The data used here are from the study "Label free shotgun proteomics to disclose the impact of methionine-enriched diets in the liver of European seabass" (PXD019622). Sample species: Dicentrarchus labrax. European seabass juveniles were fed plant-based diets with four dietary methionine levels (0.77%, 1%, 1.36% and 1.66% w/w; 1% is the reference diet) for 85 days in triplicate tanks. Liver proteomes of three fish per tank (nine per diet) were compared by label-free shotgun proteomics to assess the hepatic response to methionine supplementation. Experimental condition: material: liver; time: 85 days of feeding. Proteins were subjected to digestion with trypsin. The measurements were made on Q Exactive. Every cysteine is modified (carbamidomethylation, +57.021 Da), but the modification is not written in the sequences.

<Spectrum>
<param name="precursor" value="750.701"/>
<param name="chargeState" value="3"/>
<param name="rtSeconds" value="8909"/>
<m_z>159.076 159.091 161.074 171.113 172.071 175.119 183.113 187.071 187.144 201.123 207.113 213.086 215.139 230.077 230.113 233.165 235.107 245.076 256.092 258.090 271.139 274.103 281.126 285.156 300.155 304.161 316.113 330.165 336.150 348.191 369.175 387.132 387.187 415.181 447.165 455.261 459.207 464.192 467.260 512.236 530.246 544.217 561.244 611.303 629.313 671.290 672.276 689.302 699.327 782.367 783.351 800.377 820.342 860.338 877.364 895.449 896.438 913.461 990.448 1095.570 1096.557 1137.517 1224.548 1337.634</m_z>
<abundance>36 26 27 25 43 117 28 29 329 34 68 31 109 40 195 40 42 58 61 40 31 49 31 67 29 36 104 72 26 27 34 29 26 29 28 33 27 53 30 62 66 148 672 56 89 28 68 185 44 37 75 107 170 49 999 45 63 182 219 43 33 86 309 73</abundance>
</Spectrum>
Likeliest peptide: TLDEAVGNIISFLGMQPCER (0.99)
Modifications: only the fixed ones
Calculated mass: 2249.0820 Da
Explained intensity: 88%
Bond coverage: 17 of 19
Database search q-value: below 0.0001
From protein: Coatomer subunit gamma (copg2, A0A8C4I4I6)
Residues: 845-864
Observed mass: 2249.081 Da
Residues whose order the peaks leave open: T1-L2, G7-N8
Annotated peaks: y7 (877.364), y4 (561.244), a2 (187.144), y10 (1224.548), y8 (990.448), y5 (689.302), b9 (913.461), y6 (820.342), y4-17 (544.217), y1 (175.119), b2 (215.139), b8 (800.377), int. DEA (316.113), b6 (629.313), y9 (1137.517), b8-17 (783.351), y11 (1337.634), b3 (330.165), int. SF-28 (207.113), y5-17 (672.276), int. GNI (285.156), b5 (530.246), y16^2 (896.438), b5-18 (512.236), int. DE (245.076), b6-18 (611.303), y3 (464.192), y7-17 (860.338), b9-18 (895.449), b11-18 (1095.570), int. GN (172.071), int. SF (235.107), int. PC (258.090), b8-18 (782.367), y2 (304.161), int. IS (201.123), b11-17 (1096.557), y4^2 (281.126), int. VGN (271.139), int. PCE (387.132), int. EAV (300.155), int. DEAV (415.181), y3-17 (447.165), int. IS-18 (183.113), y5-18 (671.290), int. ISF (348.191), b4 (459.207), y5-18^2 (336.150), int. AV (171.113)